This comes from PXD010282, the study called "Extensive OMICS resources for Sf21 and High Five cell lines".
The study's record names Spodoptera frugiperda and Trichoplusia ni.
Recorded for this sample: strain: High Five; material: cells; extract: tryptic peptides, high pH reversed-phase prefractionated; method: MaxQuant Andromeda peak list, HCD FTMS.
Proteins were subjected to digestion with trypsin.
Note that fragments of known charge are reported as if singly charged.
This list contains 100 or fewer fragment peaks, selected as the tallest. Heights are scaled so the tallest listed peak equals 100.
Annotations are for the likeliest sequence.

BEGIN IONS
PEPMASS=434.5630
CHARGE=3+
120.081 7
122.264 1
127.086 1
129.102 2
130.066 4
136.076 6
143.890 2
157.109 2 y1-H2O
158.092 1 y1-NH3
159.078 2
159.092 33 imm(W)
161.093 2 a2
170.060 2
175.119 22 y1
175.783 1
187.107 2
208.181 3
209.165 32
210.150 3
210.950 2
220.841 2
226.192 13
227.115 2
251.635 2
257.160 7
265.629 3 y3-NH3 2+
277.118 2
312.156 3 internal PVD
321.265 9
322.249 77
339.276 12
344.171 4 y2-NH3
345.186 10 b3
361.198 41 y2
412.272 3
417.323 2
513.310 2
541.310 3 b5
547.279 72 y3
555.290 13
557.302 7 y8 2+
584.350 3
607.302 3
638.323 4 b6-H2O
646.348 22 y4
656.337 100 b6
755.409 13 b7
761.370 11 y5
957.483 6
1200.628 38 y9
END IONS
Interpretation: TSRPVDVWWR - secure, 99%
Molecular formula: C60H88N18O15 | Theoretical neutral mass: 1300.6677 Da | Precursor error: -0.4 ppm | Matched intensity: 63% | Protein: von Hippel-Lindau disease tumor suppressor-like (LOC113494439, A0A7E5VK39) | Protein positions: 37-46 | Measured neutral mass: 1300.667 Da | Order not fixed by the main ion series: P4-V5